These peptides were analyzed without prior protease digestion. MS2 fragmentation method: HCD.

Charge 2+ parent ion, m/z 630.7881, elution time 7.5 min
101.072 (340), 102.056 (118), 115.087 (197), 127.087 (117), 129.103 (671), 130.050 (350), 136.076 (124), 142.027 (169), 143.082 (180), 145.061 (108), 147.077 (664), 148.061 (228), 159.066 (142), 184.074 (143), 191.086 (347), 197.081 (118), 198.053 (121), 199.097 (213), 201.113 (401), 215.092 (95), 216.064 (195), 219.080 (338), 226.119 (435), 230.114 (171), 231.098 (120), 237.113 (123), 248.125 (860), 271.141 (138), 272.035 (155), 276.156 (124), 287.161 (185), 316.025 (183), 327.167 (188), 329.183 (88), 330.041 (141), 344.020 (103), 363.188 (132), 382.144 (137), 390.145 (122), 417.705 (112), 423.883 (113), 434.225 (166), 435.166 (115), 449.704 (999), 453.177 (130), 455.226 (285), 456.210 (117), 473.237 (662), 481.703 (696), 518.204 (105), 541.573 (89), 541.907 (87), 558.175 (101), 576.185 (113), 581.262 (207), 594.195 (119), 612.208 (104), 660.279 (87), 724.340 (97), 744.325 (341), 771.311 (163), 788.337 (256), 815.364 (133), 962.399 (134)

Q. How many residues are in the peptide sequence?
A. Residue count: 12.

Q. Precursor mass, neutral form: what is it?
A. 1259.562 Da, where the mass equals 2 times (m/z − 1.00728).

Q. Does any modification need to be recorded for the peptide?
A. Affirmative: oxidation on M6.

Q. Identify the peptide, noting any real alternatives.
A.
- AAQGAM[+15.9949]NQPQTQ 99%

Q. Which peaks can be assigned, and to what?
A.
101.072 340 imm. Q
102.056 118 ?
115.087 197 a(2)
127.087 117 ?
129.103 671 ?
130.050 350 y(1)-NH3
136.076 124 ?
142.027 169 ?
143.082 180 b(2)
145.061 108 ?
147.077 664 y(1)
148.061 228 ?
159.066 142 ?
184.074 143 ?
191.086 347 ?
197.081 118 ?
198.053 121 ?
199.097 213 ?
201.113 401 ?
215.092 95 ?
216.064 195 ?
219.080 338 ?
226.119 435 ?
230.114 171 y(2)-H2O
231.098 120 y(2)-NH3
237.113 123 ?
248.125 860 y(2)
271.141 138 b(3)
272.035 155 ?
276.156 124 ?
287.161 185 ?
316.025 183 ?
327.167 188 int. PQT
329.183 88 ?
330.041 141 ?
344.020 103 ?
363.188 132 ?
382.144 137 ?
390.145 122 int. M[+15.9949]NQ
417.705 112 ?
423.883 113 ?
434.225 166 ?
435.166 115 ?
449.704 999 ?
453.177 130 ?
455.226 285 y(4)-H2O
456.210 117 y(4)-NH3
473.237 662 y(4)
481.703 696 ?
518.204 105 ?
541.573 89 ?
541.907 87 ?
558.175 101 ?
576.185 113 ?
581.262 207 ?
594.195 119 ?
612.208 104 ?
660.279 87 b(7)
724.340 97 b(8)-CH4SO
744.325 341 ?
771.311 163 b(8)-NH3
788.337 256 b(8)
815.364 133 ?
962.399 134 ?

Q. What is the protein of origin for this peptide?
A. Secretory carrier-associated membrane protein 5 (Scamp5, Q9JKD3), residues 211 to 222.

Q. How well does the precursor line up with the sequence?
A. The expected m/z is 630.7855, making the error +4.1 ppm.

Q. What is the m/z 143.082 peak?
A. Identity of m/z 143.082: b(2) - the first 2 residues (AA), charge 1+.

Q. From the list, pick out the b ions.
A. b2, b3, b7 and b8.